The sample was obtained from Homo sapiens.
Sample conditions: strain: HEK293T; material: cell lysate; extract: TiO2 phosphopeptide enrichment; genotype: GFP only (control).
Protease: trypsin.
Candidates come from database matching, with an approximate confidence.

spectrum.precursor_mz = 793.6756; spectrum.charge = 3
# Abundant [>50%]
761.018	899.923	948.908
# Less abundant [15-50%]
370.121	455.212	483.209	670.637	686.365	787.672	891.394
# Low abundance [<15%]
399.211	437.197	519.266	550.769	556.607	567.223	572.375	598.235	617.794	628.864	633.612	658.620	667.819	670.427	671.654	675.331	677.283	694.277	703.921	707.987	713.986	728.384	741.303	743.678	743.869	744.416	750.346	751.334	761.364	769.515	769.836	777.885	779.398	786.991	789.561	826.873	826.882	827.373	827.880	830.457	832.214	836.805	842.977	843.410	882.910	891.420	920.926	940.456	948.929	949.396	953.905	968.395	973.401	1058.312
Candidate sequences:
1. (-17.03)-QEEIDES(+79.97)DDDLDDKPSPIKK | 0.70
2. (-17.03)-QEEIDESDDDLDDKPS(+79.97)PIKK | 0.20
The doubt is over which residue is modified.
Measured neutral mass: 2378.005 Da
Fragment assignments, taking the likeliest candidate:
y5 572.38
y14^2 826.87
y15^2 891.39
y16^2 948.91
y17^3 670.64
b3 370.12
b4 483.21
b5 598.24
y14-98^2 777.89
y16-98^2 899.92
a4 455.21
precursor-98^3 761.02
precursor-18^3 787.67
y14^2 isotope 827.37
y14^2 2nd isotope 827.88